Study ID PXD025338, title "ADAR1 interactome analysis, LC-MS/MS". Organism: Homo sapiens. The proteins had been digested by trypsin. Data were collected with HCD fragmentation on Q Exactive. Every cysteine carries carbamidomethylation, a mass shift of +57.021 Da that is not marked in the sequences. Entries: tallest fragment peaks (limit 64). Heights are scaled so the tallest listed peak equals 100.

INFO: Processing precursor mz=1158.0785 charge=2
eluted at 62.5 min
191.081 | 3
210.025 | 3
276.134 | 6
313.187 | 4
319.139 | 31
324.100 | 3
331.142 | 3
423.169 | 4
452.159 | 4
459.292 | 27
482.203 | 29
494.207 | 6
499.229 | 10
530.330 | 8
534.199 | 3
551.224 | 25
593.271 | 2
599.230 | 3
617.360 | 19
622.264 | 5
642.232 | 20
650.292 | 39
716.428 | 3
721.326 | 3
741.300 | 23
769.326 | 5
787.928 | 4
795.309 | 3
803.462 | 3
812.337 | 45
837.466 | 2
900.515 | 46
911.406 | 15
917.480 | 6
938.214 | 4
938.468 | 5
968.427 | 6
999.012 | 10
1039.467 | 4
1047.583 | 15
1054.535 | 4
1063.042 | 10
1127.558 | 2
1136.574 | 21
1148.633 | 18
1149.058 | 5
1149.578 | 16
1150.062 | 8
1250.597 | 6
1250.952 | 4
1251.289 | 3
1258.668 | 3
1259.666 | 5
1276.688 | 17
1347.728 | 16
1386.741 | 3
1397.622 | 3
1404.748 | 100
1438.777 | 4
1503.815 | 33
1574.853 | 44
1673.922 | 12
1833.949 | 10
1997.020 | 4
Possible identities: {"(carb)-FQYCVAVGAQTFPSVSAPSKK": "90%"}
Chemical formula: C104H159N27O31S
Precursor mass error: +0.4 ppm
Explained intensity: 80%
Backbone bonds with an ion: 17 of 20
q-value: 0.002
Source protein: Double-stranded RNA-specific adenosine deaminase (ADAR, P55265)
Location: 646-666
Organism: Homo sapiens
Neutral mass: 2314.142 Da
Order taken from the database: P18-K21
Annotation: 459.292 = y4 | 530.330 = y5 | 617.360 = y6 | 716.428 = y7 | 803.462 = y8 | 900.515 = y9 | 1047.583 = y10 | 1148.633 = y11 | 1276.688 = y12 | 1347.728 = y13 | 1404.748 = y14 | 1503.815 = y15 | 1574.853 = y16 | 787.928 = y16 2+ | 1673.922 = y17 | 837.466 = y17 2+ | 1833.949 = y18 | 917.480 = y18 2+ | 1997.020 = y19 | 999.012 = y19 2+ | 1063.042 = y20 2+ | 191.081 = b1 | 319.139 = b2 | 482.203 = b3 | 642.232 = b4 | 741.300 = b5 | 812.337 = b6 | 911.406 = b7 | 968.427 = b8 | 1039.467 = b9 | 1258.668 = y12-H2O | 1259.666 = y12-NH3 | 1386.741 = y14-H2O | 1054.535 = y20-NH3 2+ | 795.309 = b6-NH3 | 1397.622 = b12-H2O | 313.187 = internal-PSK | 324.100 = internal-YC | 331.142 = internal-CVA | 423.169 = internal-YCV | 452.159 = internal-QYC | 494.207 = internal-YCVA | 551.224 = internal-QYCV